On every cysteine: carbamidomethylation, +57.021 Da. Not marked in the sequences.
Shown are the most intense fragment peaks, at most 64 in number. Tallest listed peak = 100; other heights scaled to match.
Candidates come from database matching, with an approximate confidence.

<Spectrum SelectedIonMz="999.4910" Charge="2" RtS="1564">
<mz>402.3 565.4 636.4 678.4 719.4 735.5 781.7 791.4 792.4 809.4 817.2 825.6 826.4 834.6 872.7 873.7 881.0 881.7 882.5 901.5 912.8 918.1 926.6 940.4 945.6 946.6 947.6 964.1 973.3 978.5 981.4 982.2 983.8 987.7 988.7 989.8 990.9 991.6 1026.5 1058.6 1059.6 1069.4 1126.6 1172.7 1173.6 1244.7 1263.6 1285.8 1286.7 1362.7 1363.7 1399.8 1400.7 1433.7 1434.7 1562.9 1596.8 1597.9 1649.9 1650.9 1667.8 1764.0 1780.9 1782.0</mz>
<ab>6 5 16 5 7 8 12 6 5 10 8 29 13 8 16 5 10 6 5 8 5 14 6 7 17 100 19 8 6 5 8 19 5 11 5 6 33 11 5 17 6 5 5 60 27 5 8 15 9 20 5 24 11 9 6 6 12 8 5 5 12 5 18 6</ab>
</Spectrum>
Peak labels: 402.3: y4, 565.4: y5, 636.4: y6, 735.5: y7, 872.7: y8, 987.7: y9, 1058.6: y10, 1172.7: y11, 1285.8: y12, 1399.8: y13, 1562.9: y14, 1649.9: y15, 918.1: y17 2+, 826.4: b7, 940.4: b8, 1126.6: b10, 1263.6: b11, 1362.7: b12, 1433.7: b13, 1596.8: b14, 1667.8: b15, 834.6: b15 2+, 1780.9: b16, 926.6: b17 2+, 809.4: b7-NH3, 1764.0: b16-NH3, 825.6: y15 2+ or b15-H2O 2+, 990.9: prec-H2O 2+, 873.7: y8 13C, 988.7: y9 13C, 1059.6: y10 13C, 1173.6: y11 13C, 1286.7: y12 13C, 1363.7: b12 13C, 1400.7: y13 13C, 1434.7: b13 13C, 1597.9: b14 13C, 1782.0: b16 13C
Putative peptide: YGQSYNINADHVAYAIAK 0.99
Mods: none | Matched intensity: 62% | From protein: Acetylglutamate kinase (argB, A0AAC9W4K4) | Position in protein: 183-200 | Observed mass: 1996.967 Da | Stretches of unproven order: G2-Q3

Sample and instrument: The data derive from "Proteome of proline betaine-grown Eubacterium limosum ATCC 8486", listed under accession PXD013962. In terms of species, the sample is from Eubacterium limosum. Protein cleavage by trypsin. Recorded on Orbitrap Fusion. Expect fragment mass errors of up to 0.5 m/z.